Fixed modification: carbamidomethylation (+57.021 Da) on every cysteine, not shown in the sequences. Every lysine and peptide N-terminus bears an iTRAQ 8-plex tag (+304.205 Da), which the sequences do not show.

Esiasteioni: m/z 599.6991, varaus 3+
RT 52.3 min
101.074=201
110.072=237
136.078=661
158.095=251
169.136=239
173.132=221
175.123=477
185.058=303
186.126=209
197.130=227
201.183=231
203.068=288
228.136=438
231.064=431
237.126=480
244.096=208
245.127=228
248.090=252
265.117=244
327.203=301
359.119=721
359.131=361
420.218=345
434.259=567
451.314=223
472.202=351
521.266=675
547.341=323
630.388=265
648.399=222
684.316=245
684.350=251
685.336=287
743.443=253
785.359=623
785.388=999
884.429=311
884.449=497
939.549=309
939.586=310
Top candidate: EITPLPVVNELLR - 90%
Elemental formula: C75[13C]7H141N20[15N]O23; Theoretical neutral mass: 1796.0714 Da; Measured neutral mass: 1796.075 Da; Stretches of unproven order: P4-L5, P6-V7, V8-R13
Fragment ions:
158.095,y1-17
434.259,b1
547.341,b2
630.388,b3-18
648.399,b3
743.443,y6
939.549,y8

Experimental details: Organism(s): Arachis hypogaea. The sample: run type: fraction series; material: shell; extract: high-pH reversed-phase peptide fraction; itraq channels: mixed treatment conditions. The sample was digested using trypsin. Run on TripleTOF 5600.